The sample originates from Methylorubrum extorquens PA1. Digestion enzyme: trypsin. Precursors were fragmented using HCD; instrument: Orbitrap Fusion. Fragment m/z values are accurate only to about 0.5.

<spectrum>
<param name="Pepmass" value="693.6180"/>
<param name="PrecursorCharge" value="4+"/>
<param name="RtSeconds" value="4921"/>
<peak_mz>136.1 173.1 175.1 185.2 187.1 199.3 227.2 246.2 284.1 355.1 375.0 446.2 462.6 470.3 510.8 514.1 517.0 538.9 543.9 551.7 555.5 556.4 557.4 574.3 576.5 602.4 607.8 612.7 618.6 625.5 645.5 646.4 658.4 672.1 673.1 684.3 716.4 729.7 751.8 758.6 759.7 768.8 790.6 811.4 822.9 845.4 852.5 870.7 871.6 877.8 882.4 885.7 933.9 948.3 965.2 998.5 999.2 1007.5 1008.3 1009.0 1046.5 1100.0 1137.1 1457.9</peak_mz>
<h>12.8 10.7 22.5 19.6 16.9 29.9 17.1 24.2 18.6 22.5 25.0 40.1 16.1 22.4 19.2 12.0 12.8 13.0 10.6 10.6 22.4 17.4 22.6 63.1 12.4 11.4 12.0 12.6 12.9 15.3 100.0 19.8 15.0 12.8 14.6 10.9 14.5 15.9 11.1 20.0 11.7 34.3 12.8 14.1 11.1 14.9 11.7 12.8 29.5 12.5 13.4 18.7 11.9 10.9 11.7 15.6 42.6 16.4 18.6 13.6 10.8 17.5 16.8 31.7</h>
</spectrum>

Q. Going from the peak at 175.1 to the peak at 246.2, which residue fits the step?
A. The difference is 71.1, which corresponds to alanine (A), residue mass 71.0.

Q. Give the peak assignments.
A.
- 175.1: y1
- 246.2: y2
- 446.2: y4
- 574.3: y5
- 645.5: y6
- 758.6: y7
- 845.4: y8
- 227.2: b2
- 470.3: b4
- 673.1: b12^2
- 1457.9: b13
- 729.7: b13^2
- 1007.5: b19^2
- 199.3: a2
- 646.4: y6 13C
- 759.7: y7 13C

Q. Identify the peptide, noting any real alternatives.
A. LLQDLFGAHVHLLPGEADSLAQAEAR - 99%